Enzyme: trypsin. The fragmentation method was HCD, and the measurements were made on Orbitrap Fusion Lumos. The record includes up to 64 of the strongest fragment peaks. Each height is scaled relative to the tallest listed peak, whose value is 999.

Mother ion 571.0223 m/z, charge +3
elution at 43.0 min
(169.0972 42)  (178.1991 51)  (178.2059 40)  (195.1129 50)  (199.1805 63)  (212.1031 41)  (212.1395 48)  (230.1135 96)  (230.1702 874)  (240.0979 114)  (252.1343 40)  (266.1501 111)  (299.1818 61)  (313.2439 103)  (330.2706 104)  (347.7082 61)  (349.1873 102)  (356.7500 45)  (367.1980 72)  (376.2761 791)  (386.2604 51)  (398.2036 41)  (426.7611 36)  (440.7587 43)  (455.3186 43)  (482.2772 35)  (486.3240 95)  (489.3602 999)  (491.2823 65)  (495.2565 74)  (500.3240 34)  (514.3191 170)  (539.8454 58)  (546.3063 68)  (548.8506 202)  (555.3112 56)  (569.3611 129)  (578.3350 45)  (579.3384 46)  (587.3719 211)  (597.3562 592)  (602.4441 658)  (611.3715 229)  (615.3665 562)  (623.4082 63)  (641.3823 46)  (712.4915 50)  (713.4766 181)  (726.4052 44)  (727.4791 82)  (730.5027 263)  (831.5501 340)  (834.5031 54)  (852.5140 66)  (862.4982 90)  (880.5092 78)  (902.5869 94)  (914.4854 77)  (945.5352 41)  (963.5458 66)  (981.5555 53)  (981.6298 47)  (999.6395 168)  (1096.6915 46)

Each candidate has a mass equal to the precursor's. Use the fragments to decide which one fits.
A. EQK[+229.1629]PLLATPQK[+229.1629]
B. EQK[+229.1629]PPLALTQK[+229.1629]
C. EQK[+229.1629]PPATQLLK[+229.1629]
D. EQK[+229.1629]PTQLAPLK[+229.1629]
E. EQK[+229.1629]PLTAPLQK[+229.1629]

Option C, EQK[+229.1629]PPATQLLK[+229.1629]. b and y ions with a match: 7 for A, 8 for B, 17 for C, 8 for D and 7 for E.

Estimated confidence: confident, 99%
Ions assigned:
| m/z | ion |
|---|---|
| 169.0972 | int. PA |
| 195.1129 | int. PP |
| 230.1135 | a2 |
| 230.1702 | tag ion |
| 240.0979 | b2-H2O |
| 266.1501 | int. PPA |
| 299.1818 | b3-H2O²⁺ |
| 347.7082 | b4-H2O²⁺ |
| 367.1980 | int. PPAT |
| 376.2761 | y1 |
| 398.2036 | int. PATQ |
| 440.7587 | b6²⁺ |
| 455.3186 | int. K[+229.1629]P |
| 482.2772 | b7-H2O²⁺ |
| 486.3240 | int. QK[+229.1629] |
| 489.3602 | y2 |
| 491.2823 | b7²⁺ |
| 495.2565 | int. PPATQ |
| 500.3240 | y7²⁺ |
| 539.8454 | y8-H2O²⁺ |
| 546.3063 | b8-H2O²⁺ |
| 548.8506 | y8²⁺ |
| 555.3112 | b8²⁺ |
| 587.3719 | a3 |
| 597.3562 | b3-H2O |
| 602.4441 | y3 |
| 615.3665 | b3 |
| 623.4082 | int. K[+229.1629]PPA |
| 712.4915 | y4-H2O |
| 713.4766 | y4-NH3 |
| 727.4791 | y9²⁺ |
| 730.5027 | y4 |
| 831.5501 | y5 |
| 852.5140 | a6 |
| 862.4982 | b6-H2O |
| 880.5092 | b6 |
| 902.5869 | y6 |
| 963.5458 | b7-H2O |
| 981.5555 | b7 |
| 981.6298 | y7-H2O |
| 999.6395 | y7 |
| 1096.6915 | y8 |